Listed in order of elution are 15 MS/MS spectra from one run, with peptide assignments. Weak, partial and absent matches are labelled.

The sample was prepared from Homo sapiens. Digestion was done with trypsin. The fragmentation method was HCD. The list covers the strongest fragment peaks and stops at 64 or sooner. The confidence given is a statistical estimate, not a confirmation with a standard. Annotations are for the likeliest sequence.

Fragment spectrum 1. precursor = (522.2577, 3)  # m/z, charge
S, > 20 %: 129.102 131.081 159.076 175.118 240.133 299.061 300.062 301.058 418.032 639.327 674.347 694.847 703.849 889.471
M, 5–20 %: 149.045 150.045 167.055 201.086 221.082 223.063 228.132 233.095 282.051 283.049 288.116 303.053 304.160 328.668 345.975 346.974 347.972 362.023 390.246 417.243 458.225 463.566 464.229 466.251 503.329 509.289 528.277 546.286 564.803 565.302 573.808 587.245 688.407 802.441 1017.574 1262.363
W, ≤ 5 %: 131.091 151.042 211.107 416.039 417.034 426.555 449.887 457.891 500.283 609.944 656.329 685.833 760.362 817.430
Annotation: a2+ (131.081); b2+ (159.076); y1+ (175.118); int. AE (201.086); b3+ (288.116); y2+ (304.160); y5-H2O++ (328.668); y3+ (417.243); y10+++ (426.555); y8-H2O++ (500.283); y8++ (509.289); y4-H2O+ (528.277); y4+ (546.286); y9-H2O++ (564.803); y9++ (573.808); y10++ (639.327); y5-H2O+ (656.329); y5+ (674.347); y11-H2O++ (694.847); y11++ (703.849); y6+ (802.441); y7+ (889.471); y8+ (1017.574)
Peptide candidates:
1. SAEMEKSKQELER [0.99]
PTMs: none; Formula: C63H109N19O25S; Monoisotopic mass: 1563.7563 Da; Matched intensity: 52%; Protein match: Tripartite motif-containing protein 16 (TRIM16, O95361)

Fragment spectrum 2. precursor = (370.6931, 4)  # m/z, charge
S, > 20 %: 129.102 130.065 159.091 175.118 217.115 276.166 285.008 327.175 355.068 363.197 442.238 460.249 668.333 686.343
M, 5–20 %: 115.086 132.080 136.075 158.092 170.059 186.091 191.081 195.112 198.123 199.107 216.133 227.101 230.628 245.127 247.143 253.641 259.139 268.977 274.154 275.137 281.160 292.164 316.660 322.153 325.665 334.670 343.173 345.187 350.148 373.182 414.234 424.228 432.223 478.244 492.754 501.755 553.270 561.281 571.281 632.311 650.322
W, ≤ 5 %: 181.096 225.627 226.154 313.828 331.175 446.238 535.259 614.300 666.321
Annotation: immonium Y (136.075); y1-NH3+ (158.092); immonium W (159.091); y1+ (175.118); int. SK-H2O (198.123); int. PE-CO (199.107); int. SK (216.133); int. KP (226.154); int. PE (227.101); y4++ (230.628); y2-NH3+ (259.139); b2-H2O+ (274.154); b2-NH3+ (275.137); y2+ (276.166); b2+ (292.164); int. YW-CO (322.153); y6-H2O++ (334.670); y3-H2O+ (345.187); int. YW (350.148); y3+ (363.197); int. TSKP (414.234); y4-H2O+ (442.238); b7++ (446.238); y4+ (460.249); b3+ (478.244); y9-H2O++ (492.754); b4-H2O+ (561.281); y5-H2O+ (571.281); b5+ (666.321); y6-H2O+ (668.333); y6+ (686.343)
Peptide candidates:
1. KYWTSKPEPSTR [0.99]
PTMs: none; Formula: C67H102N18O20; Monoisotopic mass: 1478.7518 Da; Matched intensity: 51%

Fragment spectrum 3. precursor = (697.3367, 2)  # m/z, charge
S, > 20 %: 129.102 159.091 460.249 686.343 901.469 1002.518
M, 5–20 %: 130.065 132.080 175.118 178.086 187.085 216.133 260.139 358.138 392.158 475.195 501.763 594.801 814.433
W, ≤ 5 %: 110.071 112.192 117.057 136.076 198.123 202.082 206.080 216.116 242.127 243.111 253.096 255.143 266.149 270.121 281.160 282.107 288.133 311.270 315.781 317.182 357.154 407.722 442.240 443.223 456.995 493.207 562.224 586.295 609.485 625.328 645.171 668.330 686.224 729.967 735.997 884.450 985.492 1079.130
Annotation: immonium Y (136.076); immonium W (159.091); y1+ (175.118); a1+ (178.086); int. SK-H2O (198.123); b1+ (206.080); int. SK (216.133); int. WT-CO (260.139); int. WT-H2O (270.121); int. WT (288.133); int. TSK (317.182); b2+ (392.158); y7++ (407.722); y4-H2O+ (442.240); y4-NH3+ (443.223); y4+ (460.249); b3-H2O+ (475.195); b3+ (493.207); y9++ (501.763); b4-H2O+ (562.224); y10++ (594.801); y6-H2O+ (668.330); y6+ (686.343); y7+ (814.433); y8-NH3+ (884.450); y8+ (901.469); y9-NH3+ (985.492); y9+ (1002.518)
Peptide candidates:
1. (+42.01)-YWTSKPEPSTR [0.99]
PTMs: acetylation on the N-terminus; Formula: C63H92N16O20; Monoisotopic mass: 1392.6674 Da; Matched intensity: 81%

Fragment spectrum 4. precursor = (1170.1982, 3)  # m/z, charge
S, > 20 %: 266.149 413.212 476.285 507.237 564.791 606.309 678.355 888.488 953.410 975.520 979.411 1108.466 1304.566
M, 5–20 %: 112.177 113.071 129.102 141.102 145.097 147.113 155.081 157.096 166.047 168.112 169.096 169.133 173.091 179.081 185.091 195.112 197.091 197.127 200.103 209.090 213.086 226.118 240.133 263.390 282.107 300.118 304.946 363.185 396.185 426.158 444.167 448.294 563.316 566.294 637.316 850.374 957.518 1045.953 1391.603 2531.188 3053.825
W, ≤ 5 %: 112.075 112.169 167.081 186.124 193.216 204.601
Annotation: y1-H2O+ (129.102); y1+ (147.113); y3-H2O++ (173.091); b2-H2O+ (197.091); int. PPA (266.149); int. SPD-H2O (282.107); int. SPD (300.118); y3+ (363.185); b4-H2O+ (396.185); int. PDSGS (444.167); int. PPAPL (476.285); y5+ (507.237); int. PPAPLS (563.316); y6+ (606.309); y8+ (850.374); y19++ (953.410); y9+ (979.411); y10+ (1108.466); y12+ (1304.566); y13+ (1391.603)
Peptide candidates:
1. (+42.01)-ATAQPPAPLSPDSGSPSPDSGSASPVEEEDVGSSEK [0.90]
PTMs: acetylation on the N-terminus; Formula: C145H226N38O63; Monoisotopic mass: 3507.5649 Da; Matched intensity: 48%; Protein match: Tripartite motif-containing protein 16 (TRIM16, O95361)

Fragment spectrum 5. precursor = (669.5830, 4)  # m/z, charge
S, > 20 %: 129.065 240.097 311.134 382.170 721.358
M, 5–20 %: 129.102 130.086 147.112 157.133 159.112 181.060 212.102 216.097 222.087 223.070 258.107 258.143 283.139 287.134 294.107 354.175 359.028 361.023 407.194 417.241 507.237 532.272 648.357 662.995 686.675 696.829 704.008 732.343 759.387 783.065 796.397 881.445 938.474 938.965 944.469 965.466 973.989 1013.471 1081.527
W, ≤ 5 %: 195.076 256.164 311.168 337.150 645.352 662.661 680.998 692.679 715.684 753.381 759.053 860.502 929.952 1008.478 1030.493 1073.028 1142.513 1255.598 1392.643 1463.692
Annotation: y1-H2O+ (129.102); y1-NH3+ (130.086); y1+ (147.112); int. SQ (216.097); b2-H2O+ (240.097); int. AAL (256.164); b2+ (258.107); y2-H2O+ (258.143); int. SQA (287.134); b3-H2O+ (311.134); b4-H2O+ (382.170); y3+ (407.194); y8++ (507.237); y11++ (696.829); y19+++ (721.358); y12++ (732.343); y20+++ (759.053); y20+++ 13C (759.387); y13++ (796.397); y15++ (881.445); y16-NH3++ (929.952); y16++ (938.474); y17-NH3++ (965.466); y17++ (973.989); y8+ (1013.471); y19-NH3++ (1073.028); y19++ (1081.527); y9+ (1142.513); y10+ (1255.598); y11+ (1392.643); y12+ (1463.692)
Peptide candidates:
1. EQAALSQANGIKAHLEYRSAEMEK as its M+1 isotope [0.90]
PTMs: none; Formula: C113H184N34O39S; Monoisotopic mass: 2673.3181 Da; Matched intensity: 65%

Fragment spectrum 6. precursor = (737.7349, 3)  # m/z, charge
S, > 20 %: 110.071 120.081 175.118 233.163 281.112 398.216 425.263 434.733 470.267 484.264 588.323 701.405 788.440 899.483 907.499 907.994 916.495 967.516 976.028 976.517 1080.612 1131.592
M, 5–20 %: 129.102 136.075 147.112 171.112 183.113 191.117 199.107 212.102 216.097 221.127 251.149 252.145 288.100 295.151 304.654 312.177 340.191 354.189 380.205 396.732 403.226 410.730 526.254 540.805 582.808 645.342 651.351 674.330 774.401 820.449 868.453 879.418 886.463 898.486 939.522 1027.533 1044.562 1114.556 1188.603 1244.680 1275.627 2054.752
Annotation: immonium H (110.071); immonium F (120.081); immonium Y (136.075); y1+ (175.118); int. SQ (216.097); a2+ (233.163); int. LH (251.149); y2-NH3+ (295.151); y2+ (312.177); b3-H2O+ (380.205); b3+ (398.216); y3+ (425.263); b6++ (434.733); b7++ (484.264); b8++ (540.805); y4+ (588.323); y5+ (701.405); y6+ (788.440); b6+ (868.453); y7-H2O+ (898.486); y7-NH3+ (899.483); y14++ (907.499); y14++ 13C (907.994); y7+ (916.495); a7+ (939.522); b7+ (967.516); y15++ (976.028); y8-NH3+ (1027.533); y8+ (1044.562); b8+ (1080.612); y9-NH3+ (1114.556); y9+ (1131.592); y10+ (1244.680)
Peptide candidates:
1. FLHWRQVLSQQSLYLHR [0.99]
PTMs: none; Formula: C103H155N31O24; Monoisotopic mass: 2210.1861 Da; Matched intensity: 70%

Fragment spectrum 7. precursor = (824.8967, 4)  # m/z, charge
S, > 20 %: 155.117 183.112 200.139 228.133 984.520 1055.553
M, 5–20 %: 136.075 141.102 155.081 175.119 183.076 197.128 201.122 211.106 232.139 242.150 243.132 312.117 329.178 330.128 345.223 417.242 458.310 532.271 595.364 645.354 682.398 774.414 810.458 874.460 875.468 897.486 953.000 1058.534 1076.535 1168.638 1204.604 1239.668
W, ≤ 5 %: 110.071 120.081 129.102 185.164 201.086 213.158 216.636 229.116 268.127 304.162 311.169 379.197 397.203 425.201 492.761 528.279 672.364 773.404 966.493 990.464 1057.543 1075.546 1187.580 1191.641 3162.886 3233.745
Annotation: immonium H (110.071); immonium Y (136.075); y1+ (175.119); int. EA-H2O (183.076); a2+ (200.139); int. EA (201.086); b2-NH3+ (211.106); b2+ (228.133); y2+ (232.139); b3-H2O+ (311.169); b3+ (329.178); y3+ (345.223); y4+ (458.310); y9++ (492.761); y10++ (528.279); y5+ (595.364); y6+ (682.398); y7+ (810.458); y17-H2O++ (875.468); y8+ (897.486); y18++ (953.000); y9-H2O+ (966.493); y9+ (984.520); y10+ (1055.553); y11+ (1168.638); y12+ (1239.668)
Peptide candidates:
1. NITSTDSSYQMYHQSEALALASSQSHLLGR as its M+1 isotope [0.90]
PTMs: none; Formula: C139H219N41O50S; Monoisotopic mass: 3294.5575 Da; Matched intensity: 60%; Protein match: Ubiquitin carboxyl-terminal hydrolase 38 (USP38, Q8NB14)

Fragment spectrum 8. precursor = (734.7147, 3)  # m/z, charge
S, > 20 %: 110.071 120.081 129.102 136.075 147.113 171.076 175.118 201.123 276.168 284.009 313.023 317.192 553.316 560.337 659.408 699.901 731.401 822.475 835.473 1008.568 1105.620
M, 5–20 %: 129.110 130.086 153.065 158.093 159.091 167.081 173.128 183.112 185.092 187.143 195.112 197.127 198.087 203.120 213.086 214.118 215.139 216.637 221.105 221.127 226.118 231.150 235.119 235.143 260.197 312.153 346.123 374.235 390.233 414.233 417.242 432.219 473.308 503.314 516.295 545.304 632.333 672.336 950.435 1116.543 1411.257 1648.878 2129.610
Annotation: immonium F (120.081); y1-H2O+ (129.102); y1-NH3+ (130.086); immonium Y (136.075); y1+ (147.113); b2+ (276.168); int. N(+0.98)TE (346.123); y3+ (390.233); int. GLKD (414.233); y4+ (503.314); y10++ (553.316); y5+ (560.337); y6+ (659.408); y7+ (822.475); b8+ (950.435); y9+ (1008.568); y10+ (1105.620)
Peptide candidates:
1. FKN(+0.98)TEDITFPSVYVGLKDK [0.98]
PTMs: deamidation on N3; Formula: C102H156N22O32; Monoisotopic mass: 2201.1256 Da; Matched intensity: 45%; Protein match: Tripartite motif-containing protein 16 (TRIM16, O95361)

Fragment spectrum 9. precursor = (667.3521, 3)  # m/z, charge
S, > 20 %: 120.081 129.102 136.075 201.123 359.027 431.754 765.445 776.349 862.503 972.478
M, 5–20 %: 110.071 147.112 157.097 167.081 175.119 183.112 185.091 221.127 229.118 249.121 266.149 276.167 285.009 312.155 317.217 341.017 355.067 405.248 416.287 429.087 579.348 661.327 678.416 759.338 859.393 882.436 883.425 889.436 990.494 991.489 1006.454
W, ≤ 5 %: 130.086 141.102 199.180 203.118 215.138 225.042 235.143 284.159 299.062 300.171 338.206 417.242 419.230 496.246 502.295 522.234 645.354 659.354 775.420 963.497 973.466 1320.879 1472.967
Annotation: immonium F (120.081); y1-H2O+ (129.102); y1-NH3+ (130.086); immonium Y (136.075); y1+ (147.112); int. VG (157.097); int. PS-H2O (167.081); int. PS (185.091); int. DI-CO (201.123); int. IT (215.138); int. TF-CO (221.127); int. DI (229.118); int. TF (249.121); int. PSV-H2O (266.149); int. PSV (284.159); b2-H2O+ (300.171); y3+ (317.217); y4+ (416.287); int. VYVG (419.230); y8++ (431.754); y5+ (579.348); y6+ (678.416); b6-H2O+ (759.338); y7+ (765.445); y8+ (862.503); b8-H2O+ (973.466)
Peptide candidates:
1. (+42.01)-FKNTEDITFPSVYVGLK [0.90]
PTMs: acetylation on the N-terminus; Formula: C94H142N20O28; Monoisotopic mass: 1999.0302 Da; Matched intensity: 59%; Protein match: Tripartite motif-containing protein 16 (TRIM16, O95361)

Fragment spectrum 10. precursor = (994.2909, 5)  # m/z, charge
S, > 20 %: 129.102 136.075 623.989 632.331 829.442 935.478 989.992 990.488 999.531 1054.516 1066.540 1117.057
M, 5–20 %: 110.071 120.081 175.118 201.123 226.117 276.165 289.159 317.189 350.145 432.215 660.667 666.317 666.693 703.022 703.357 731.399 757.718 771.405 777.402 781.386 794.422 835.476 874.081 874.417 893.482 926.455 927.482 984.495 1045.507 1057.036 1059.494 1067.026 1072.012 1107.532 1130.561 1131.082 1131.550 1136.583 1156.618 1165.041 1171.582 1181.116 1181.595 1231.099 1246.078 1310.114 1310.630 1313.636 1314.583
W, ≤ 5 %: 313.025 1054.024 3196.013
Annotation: immonium H (110.071); immonium F (120.081); immonium Y (136.075); y1+ (175.118); y2+ (289.159); y15+++ (623.989); b5+ (666.317); b17+++ (703.022); b17+++ 13C (703.357); b6-NH3+ (777.402); b6+ (794.422); y13++ (829.442); b21+++ (874.417); y7-NH3+ (927.482); y15++ (935.478); y16-NH3++ (984.495); b16++ (989.992); parent-H2O^5 (990.488); b17-NH3++ (1045.507); b17++ (1054.024); b17++ 13C (1054.516); y17++ (1066.540); y18++ (1117.057); y20++ (1231.099)
Peptide candidates:
1. KYWTSKPEPSTREQFLQYVHDITFDPDTAHKYLRLQEENR as its M+1 isotope [0.30]
2. KYWTSKPEPSTREQ(+0.98)FLQYVHDITFDPDTAHKYLRLQEENR [0.30]
3. KYWTSKPEPSTREQFLQ(+0.98)YVHDITFDPDTAHKYLRLQEENR [0.30]
Protein match: Tripartite motif-containing protein 16-like protein (TRIM16L, Q309B1)

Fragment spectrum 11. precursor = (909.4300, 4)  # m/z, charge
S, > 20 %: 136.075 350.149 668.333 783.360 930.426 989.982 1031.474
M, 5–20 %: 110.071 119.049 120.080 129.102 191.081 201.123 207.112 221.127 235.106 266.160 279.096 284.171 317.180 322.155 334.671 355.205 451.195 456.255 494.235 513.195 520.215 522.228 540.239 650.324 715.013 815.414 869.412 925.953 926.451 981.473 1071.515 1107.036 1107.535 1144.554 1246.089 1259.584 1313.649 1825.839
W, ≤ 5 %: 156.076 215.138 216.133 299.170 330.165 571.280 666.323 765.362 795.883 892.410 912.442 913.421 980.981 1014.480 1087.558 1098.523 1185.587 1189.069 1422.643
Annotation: immonium H (110.071); immonium F (120.080); y1-H2O+ (129.102); immonium Y (136.075); int. YA-CO (207.112); int. IT (215.138); int. SK (216.133); int. YA (235.106); y2-H2O+ (266.160); int. YD (279.096); y2+ (284.171); int. TSK-H2O (299.170); int. TSK (317.180); a2+ (322.155); int. DIT (330.165); y6++ (334.671); b2+ (350.149); y3+ (355.205); b3+ (451.195); y4+ (456.255); int. YAYD (513.195); b4-H2O+ (520.215); int. PDTAH (522.228); y5+ (571.280); y6-H2O+ (650.324); b5+ (666.323); y6+ (668.333); y7+ (783.360); b13++ (795.883); b14++ (869.412); b7+ (892.410); b15++ (925.953); b15++ 13C (926.451); y8+ (930.426); b16-H2O++ (980.981); b16-NH3++ (981.473); b16++ (989.982); y9+ (1031.474); b17++ (1071.515); b18-NH3++ (1098.523); b18++ (1107.036); b18++ 13C (1107.535); y10+ (1144.554); y11+ (1259.584); y12+ (1422.643)
Peptide candidates:
1. YWTSKPEPSTREQFLQYAYDITFDPDTAHK [0.99]
PTMs: none; Formula: C167H236N40O52; Monoisotopic mass: 3633.7052 Da; Matched intensity: 83%; Protein match: Tripartite motif-containing protein 16 (TRIM16, O95361)

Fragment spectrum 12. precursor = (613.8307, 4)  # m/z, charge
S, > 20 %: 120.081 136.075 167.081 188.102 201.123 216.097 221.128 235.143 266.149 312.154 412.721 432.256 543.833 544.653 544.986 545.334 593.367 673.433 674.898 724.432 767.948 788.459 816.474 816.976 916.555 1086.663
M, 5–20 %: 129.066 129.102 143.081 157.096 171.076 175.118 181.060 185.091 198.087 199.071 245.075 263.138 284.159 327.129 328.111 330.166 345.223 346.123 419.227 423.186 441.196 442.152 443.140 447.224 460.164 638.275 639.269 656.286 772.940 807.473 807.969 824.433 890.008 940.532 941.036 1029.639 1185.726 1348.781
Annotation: immonium F (120.081); int. VG-CO (129.102); immonium Y (136.075); int. VG (157.096); int. PS-H2O (167.081); y1+ (175.118); int. PS (185.091); a2+ (188.102); b2-H2O+ (198.087); b2-NH3+ (199.071); int. LS (201.123); b2+ (216.097); int. VY-CO (235.143); int. ED (245.075); int. VY (263.138); int. PSV-H2O (266.149); int. PSV (284.159); int. DIT-H2O (312.154); b3-H2O+ (327.129); b3-NH3+ (328.111); int. DIT (330.166); y3+ (345.223); int. TED (346.123); int. VYVG (419.227); y4+ (432.256); b4-H2O+ (442.152); b4-NH3+ (443.140); int. PSVY (447.224); b4+ (460.164); y10++ (543.833); y15+++ (544.653); y15+++ 13C (544.986); y5+ (545.334); y11++ (593.367); b6-H2O+ (656.286); y6+ (673.433); y12++ (674.898); y13++ (724.432); y14++ (767.948); y7+ (788.459); y15-H2O++ (807.473); y15-NH3++ (807.969); y15++ (816.474); y15++ 13C (816.976); y16++ (890.008); y8+ (916.555); y17++ (940.532); y17++ 13C (941.036); y9+ (1029.639); y10+ (1086.663); y11+ (1185.726); y12+ (1348.781)
Peptide candidates:
1. NTEDITFPSVYVGLKDKLSGIR [0.99]
PTMs: none; Formula: C110H178N28O35; Monoisotopic mass: 2451.3009 Da; Matched intensity: 87%; Protein match: Tripartite motif-containing protein 16 (TRIM16, O95361)

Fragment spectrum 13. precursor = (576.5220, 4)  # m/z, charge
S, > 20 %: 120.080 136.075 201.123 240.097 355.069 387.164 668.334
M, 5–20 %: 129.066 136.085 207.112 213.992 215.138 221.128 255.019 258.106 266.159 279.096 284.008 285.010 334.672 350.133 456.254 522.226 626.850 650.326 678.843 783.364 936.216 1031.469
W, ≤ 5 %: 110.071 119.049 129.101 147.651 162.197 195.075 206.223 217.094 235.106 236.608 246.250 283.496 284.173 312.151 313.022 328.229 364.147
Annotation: immonium H (110.071); immonium F (120.080); y1-H2O+ (129.101); immonium Y (136.075); int. YA-CO (207.112); int. IT (215.138); int. YA (235.106); b2-H2O+ (240.097); b2+ (258.106); y2-H2O+ (266.159); int. YD (279.096); y2+ (284.173); y6++ (334.672); int. AYD (350.133); int. TFD (364.147); b3-H2O+ (387.164); y4+ (456.254); int. PDTAH (522.226); y6-H2O+ (650.326); y6+ (668.334); y7+ (783.364); y9+ (1031.469)
Peptide candidates:
1. EQFLQYAYDITFDPDTAHK as its M+1 isotope [0.90]
PTMs: none; Formula: C106H148N24O34; Monoisotopic mass: 2301.0590 Da; Matched intensity: 63%; Protein match: Tripartite motif-containing protein 16 (TRIM16, O95361)

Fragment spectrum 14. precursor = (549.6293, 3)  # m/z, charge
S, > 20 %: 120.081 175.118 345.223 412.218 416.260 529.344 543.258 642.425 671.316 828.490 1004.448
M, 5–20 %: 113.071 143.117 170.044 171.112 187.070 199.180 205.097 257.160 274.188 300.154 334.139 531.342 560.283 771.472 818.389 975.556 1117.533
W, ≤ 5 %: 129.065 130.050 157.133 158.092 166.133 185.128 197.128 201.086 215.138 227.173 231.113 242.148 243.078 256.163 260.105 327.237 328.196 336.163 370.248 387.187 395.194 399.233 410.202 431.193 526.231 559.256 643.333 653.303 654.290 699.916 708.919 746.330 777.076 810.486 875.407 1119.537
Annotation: immonium F (120.081); int. VA-CO (143.117); y1-NH3+ (158.092); int. VA (171.112); y1+ (175.118); a2+ (185.128); int. GE (187.070); int. LL-CO (199.180); int. AE (201.086); int. FG (205.097); int. LL (227.173); int. AAV (242.148); a3+ (256.163); y2-NH3+ (257.160); int. MQ (260.105); y2+ (274.188); int. VAE (300.154); y3-NH3+ (328.196); int. FGE (334.139); y3+ (345.223); b4-H2O+ (395.194); y4-NH3+ (399.233); y4+ (416.260); int. VAEM (431.193); b5-H2O+ (526.231); y5+ (529.344); y6+ (642.425); b6-H2O+ (654.290); y7+ (771.472); y8-H2O+ (810.486); y8+ (828.490); y9+ (975.556)
Peptide candidates:
1. (+42.01)-AVAEMQFGELLAAVR [0.90]
PTMs: acetylation on the N-terminus; Formula: C73H119N19O22S; Monoisotopic mass: 1645.8498 Da; Matched intensity: 70%; Protein match: Tripartite motif-containing protein 16 (TRIM16, O95361)

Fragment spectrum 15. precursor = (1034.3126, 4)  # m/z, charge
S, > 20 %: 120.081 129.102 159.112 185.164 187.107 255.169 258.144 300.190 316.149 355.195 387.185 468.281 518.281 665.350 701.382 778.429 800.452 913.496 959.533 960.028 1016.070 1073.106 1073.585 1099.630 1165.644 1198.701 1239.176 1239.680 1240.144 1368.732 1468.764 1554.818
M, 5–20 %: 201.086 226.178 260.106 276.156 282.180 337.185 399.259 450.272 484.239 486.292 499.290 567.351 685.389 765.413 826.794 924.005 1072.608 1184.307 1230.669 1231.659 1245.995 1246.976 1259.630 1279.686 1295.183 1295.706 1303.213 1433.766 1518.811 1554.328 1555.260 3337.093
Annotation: immonium F (120.081); y1-H2O+ (129.102); a2+ (159.112); b2+ (187.107); int. AE (201.086); y2-H2O+ (258.144); int. MQ (260.106); y2+ (276.156); b3-H2O+ (282.180); b3+ (300.190); int. VSE (316.149); y3-H2O+ (387.185); b4+ (399.259); b5-H2O+ (468.281); b5+ (486.292); y4+ (518.281); b6-H2O+ (567.351); y5+ (665.350); b15++ (765.413); y6+ (778.429); y16++ (924.005); y17++ (959.533); y17++ 13C (960.028); y18++ (1016.070); y19++ (1072.608); y19++ 13C (1073.106); b11+ (1099.630); y21++ (1165.644); b12+ (1198.701); y22-NH3++ (1230.669); y22++ (1239.176); y22++ 13C (1239.680); y34+++ (1245.995); y23++ (1303.213); y24++ (1368.732); y26++ (1468.764)
Peptide candidates:
1. SVLVSVSEVKAVAEMQFGELLAAVRKAQANVMLFLEEK [0.90]
PTMs: none; Formula: C185H309N47O55S2; Monoisotopic mass: 4133.2269 Da; Matched intensity: 70%; Protein match: Tripartite motif-containing protein 16 (TRIM16, O95361)